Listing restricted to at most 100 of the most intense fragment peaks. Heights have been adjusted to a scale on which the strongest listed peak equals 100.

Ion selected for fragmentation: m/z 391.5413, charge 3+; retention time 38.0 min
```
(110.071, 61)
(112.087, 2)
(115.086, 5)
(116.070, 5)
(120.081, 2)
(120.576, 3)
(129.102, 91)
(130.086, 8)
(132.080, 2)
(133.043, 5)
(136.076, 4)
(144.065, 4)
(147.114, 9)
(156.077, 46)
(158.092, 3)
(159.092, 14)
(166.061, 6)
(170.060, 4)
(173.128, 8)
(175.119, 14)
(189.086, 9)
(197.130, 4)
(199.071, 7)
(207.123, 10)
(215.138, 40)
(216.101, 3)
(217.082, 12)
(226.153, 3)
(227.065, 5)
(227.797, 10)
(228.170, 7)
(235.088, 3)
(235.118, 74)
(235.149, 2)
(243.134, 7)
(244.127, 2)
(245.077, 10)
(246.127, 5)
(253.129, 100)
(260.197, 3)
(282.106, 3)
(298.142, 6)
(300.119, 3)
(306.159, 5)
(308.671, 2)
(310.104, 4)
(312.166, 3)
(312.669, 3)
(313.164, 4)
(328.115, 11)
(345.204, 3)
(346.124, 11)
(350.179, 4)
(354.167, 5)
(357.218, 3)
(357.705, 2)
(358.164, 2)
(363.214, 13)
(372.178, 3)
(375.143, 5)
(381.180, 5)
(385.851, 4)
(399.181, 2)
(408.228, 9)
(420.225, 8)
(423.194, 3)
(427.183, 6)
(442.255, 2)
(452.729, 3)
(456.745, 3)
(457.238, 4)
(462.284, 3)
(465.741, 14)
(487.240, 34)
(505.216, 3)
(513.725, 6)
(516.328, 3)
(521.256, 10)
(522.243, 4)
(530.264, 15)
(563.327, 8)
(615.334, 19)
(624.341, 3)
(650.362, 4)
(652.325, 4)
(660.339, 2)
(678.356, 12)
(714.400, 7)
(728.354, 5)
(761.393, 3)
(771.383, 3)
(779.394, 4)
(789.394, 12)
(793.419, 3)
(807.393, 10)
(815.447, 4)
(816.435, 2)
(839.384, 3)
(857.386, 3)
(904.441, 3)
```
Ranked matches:
* LEDTVKPHPH, 0.99
PTMs: none; Precursor mass error: +3.0 ppm; Matched intensity: 50%; Backbone bonds with an ion: 8 of 9; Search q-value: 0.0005; Source protein: Unconventional myosin-Ic (Myo1c, Q9WTI7); Taxon: Mus musculus; Measured neutral mass: 1171.602 Da; Termini: one end was not made by the enzyme; Residues whose order the peaks leave open: P7-H8
Fragment assignments: immonium H = 110.071 | y1 = 156.077 | a2 = 215.138 | y2-H2O = 235.118 | b2 = 243.134 | y2 = 253.129 | internal EDT-H2O = 328.115 | internal EDT = 346.124 | y6^2+ = 357.705 | b3 = 358.164 | internal KPH = 363.214 | y3-H2O = 372.178 | y7^2+ = 408.228 | internal VKPH = 462.284 | y8^2+ = 465.741 | y4 = 487.240 | y9-H2O^2+ = 521.256 | y9^2+ = 530.264 | y5 = 615.334 | y6 = 714.400 | y7 = 815.447

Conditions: In terms of species, the sample is from Mus musculus. Proteolytic enzyme: trypsin. Fragmentation by HCD; spectra measured on Orbitrap Exploris 480.